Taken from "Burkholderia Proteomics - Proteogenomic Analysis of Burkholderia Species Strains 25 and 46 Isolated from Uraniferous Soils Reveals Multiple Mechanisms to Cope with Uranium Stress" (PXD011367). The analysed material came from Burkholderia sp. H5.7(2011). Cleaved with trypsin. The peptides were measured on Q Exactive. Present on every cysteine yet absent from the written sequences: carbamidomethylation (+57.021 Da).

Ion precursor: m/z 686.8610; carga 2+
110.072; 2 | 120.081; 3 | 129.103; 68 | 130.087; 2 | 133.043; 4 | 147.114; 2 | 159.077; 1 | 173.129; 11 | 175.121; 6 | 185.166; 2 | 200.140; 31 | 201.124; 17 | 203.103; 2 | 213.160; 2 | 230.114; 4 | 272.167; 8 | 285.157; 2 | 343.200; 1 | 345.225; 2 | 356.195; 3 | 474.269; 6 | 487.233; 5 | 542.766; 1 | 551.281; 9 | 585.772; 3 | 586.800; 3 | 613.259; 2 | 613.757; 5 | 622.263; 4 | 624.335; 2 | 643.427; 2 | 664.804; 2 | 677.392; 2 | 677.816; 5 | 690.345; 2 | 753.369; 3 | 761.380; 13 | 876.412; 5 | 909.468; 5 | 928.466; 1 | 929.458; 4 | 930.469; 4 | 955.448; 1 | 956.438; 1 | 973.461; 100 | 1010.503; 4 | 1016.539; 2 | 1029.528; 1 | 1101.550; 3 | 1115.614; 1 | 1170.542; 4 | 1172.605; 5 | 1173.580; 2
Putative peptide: SLAKPDATDEVAR - very high
Mods: none
Calculated monoisotopic mass: 1371.6994 Da
Precursor error: +5.9 ppm
Matched intensity: 58%
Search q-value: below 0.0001
Observed mass: 1371.707 Da
Assignments: 973.461 is y(9), 200.140 is internal-AK, 201.124 is b(2), 761.380 is y(7), 173.129 is a(2), 551.281 is y(10)(2+), 175.121 is y(1), 474.269 is y(4), 876.412 is y(8), 1172.605 is y(11), 487.233 is y(9)(2+), 1101.550 is y(10), 586.800 is y(11)(2+), 690.345 is y(6), 345.225 is y(3), 955.448 is y(9)-H2O, 542.766 is y(10)-NH3(2+), 956.438 is y(9)-NH3